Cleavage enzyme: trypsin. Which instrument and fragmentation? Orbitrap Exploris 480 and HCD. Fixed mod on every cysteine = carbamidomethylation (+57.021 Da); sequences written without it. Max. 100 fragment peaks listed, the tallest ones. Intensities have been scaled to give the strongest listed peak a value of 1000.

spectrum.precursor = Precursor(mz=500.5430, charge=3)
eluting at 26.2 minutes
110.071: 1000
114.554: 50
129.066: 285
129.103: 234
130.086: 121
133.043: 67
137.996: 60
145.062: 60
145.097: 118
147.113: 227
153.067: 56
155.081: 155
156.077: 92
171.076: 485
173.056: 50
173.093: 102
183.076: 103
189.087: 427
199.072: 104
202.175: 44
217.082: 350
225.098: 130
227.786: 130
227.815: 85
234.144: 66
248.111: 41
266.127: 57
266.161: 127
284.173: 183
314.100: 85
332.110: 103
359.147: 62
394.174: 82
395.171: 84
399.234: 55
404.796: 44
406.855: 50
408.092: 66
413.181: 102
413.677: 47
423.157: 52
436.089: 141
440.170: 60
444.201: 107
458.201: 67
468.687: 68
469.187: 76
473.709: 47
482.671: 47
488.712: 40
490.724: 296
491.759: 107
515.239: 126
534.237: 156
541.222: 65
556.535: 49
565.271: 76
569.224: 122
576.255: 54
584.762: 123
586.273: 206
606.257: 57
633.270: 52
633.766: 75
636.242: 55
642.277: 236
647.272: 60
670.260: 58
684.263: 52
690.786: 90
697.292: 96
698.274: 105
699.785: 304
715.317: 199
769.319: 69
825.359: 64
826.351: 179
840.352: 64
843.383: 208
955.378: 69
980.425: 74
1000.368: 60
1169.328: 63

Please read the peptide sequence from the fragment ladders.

Precursor record: m/z 500.5430 | charge 3+ | neutral mass 1498.607 Da.

In the y series, reading runs from the C-terminus and begins at water plus a proton (19.018):
y1 147.113: +128.095 = K
y2 284.173: +137.060 = H
y3 444.201: +160.028 = C(+57.02)
y4 515.239: +71.038 = A
y5 586.273: +71.034 = A
y6 715.317: +129.044 = E
y7 843.383: +128.066 = Q
y8 980.425: +137.042 = H
MH+ minus the last y ion: 519.19 = residues left unassigned

b ladder (N-terminus first), start = proton (1.007):
b2 217.082: +216.075 = possibly D + T, or E + S
b3 332.110: +115.028 = D

From b 332.110, y 980.425 and the neutral mass: 188.09 = possibly S + T

These singly charged ions give only part of the sequence: [gap 216.075]D[gap 188.09]HQEAACHK.

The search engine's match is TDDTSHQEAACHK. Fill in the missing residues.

Gap 216.075 -> TD (216.075)
Gap 188.09 -> TS (188.080)
The peptide's calculated mass is 1498.611 Da.

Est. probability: 99%
Labelled peaks: 110.071 -> Imm-H, 129.103 -> y1-18, 130.086 -> y1-17, 133.043 -> Imm-C(cam), 147.113 -> y1, 189.087 -> a2, 199.072 -> b2-18, 217.082 -> b2, 225.098 -> internal SH, 266.161 -> y2-18, 284.173 -> y2, 314.100 -> b3-18, 332.110 -> b3, 413.181 -> y7-18^2+, 413.677 -> y7-17^2+, 440.170 -> internal AACH, 444.201 -> y3, 490.724 -> y8^2+, 515.239 -> y4, 534.237 -> y9^2+, 576.255 -> y10-17^2+, 584.762 -> y10^2+, 586.273 -> y5, 633.270 -> y11-18^2+, 633.766 -> y11-17^2+, 642.277 -> y11^2+, 690.786 -> y12-18^2+, 699.785 -> y12^2+, 715.317 -> y6, 825.359 -> y7-18, 826.351 -> y7-17, 843.383 -> y7, 980.425 -> y8